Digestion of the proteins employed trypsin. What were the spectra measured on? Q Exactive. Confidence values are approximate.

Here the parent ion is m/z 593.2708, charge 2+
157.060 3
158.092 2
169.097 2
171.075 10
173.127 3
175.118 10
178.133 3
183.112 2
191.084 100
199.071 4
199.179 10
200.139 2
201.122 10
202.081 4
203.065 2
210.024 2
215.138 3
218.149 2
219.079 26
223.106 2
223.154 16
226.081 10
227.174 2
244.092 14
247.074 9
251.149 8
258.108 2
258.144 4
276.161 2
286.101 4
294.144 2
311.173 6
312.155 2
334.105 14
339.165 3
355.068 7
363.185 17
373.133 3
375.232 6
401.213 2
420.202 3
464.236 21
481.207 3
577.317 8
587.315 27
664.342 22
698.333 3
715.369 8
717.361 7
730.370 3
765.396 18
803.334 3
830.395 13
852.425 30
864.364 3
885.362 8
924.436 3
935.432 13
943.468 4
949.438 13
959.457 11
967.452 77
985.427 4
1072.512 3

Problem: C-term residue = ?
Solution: Lysine (K)

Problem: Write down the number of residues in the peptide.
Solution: Length: 11 residues.

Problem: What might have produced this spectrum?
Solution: {"SMDSTSLTSEK": "secure"}

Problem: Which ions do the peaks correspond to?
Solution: {"191.084": "a2", "967.452": "y9", "852.425": "y8", "219.079": "b2", "664.342": "y6", "464.236": "y4", "765.396": "y7", "363.185": "y3", "334.105": "b3", "949.438": "y9-H2O", "201.122": "int(SL)", "247.074": "int(MD)", "577.317": "y5", "258.144": "y2-H2O", "173.127": "int(SL-CO)", "215.138": "int(LT)", "183.112": "int(SL-H2O)", "203.065": "int(DS)"}

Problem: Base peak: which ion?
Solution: That peak, m/z 191.084, is a2: the first 2 residues (SM), charge 1+, minus CO.

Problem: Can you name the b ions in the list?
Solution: b2 and b3.

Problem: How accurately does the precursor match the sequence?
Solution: The deviation from the calculated m/z of 593.2688 is +3.3 ppm.